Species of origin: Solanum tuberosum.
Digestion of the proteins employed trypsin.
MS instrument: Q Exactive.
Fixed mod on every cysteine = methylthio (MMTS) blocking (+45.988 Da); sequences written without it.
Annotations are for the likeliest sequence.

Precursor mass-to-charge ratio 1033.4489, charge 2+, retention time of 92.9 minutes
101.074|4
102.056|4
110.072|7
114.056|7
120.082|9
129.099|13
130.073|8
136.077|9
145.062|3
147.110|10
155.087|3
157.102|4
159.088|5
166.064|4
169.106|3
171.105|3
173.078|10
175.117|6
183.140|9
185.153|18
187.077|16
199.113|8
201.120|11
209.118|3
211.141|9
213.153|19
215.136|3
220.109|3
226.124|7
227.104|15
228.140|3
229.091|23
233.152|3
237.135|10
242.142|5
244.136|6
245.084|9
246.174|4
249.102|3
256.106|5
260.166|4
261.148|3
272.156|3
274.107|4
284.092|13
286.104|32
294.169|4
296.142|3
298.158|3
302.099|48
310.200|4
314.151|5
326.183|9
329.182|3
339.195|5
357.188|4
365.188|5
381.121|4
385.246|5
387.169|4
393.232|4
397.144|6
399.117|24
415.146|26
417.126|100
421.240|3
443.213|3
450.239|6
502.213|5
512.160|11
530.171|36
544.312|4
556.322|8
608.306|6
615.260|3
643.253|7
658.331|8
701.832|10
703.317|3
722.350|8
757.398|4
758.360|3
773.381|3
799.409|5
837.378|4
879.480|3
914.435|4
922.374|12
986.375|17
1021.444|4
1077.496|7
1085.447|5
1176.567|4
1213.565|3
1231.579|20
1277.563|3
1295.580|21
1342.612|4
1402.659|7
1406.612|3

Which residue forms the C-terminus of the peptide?
Lysine, symbol K.

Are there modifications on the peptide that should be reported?
Reportable modification: yes; acetylation on the N-terminus and oxidation on M17.

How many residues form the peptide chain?
Peptide length = 19 residues.

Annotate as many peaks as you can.
y4 = 450.239, y6 +GT = 608.306, y7 +N = 722.350, y8 +D = 837.378, y9 +C = 986.375, y10 +V = 1085.447, y12 +PL = 1295.580, b1 +(+42.01)-A = 114.056, b3 +DG = 286.104, b4 +E = 415.146, b5 +D = 530.171, b6 +I = 643.253, y6-64 = 544.312, y8-64 = 773.381, y9-64 = 922.374, y10-64 = 1021.444, y12-64 = 1231.579, y12-18 = 1277.563, y13-17 = 1406.612, y13-18^2+ = 703.317, b5-18 = 512.160, a6 = 615.260, internal-DGE = 302.099, internal-DGED = 417.126, immonium E = 102.056

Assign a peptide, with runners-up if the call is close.
(+42.01)-ADGEDIQPLVCDNGTGM(+15.99)VK - 99%

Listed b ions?
b1, b3, b4, b5 and b6.

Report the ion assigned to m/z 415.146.
Peak at m/z 415.146, assigned b4: the first 4 residues (ADGE), charge 1+.

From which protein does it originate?
Actin-97 (AC97, P30171), residues 2 to 20 (not unique: other genes encoding it, 9).

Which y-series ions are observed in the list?
y4, y6, y7, y8, y9, y10 and y12.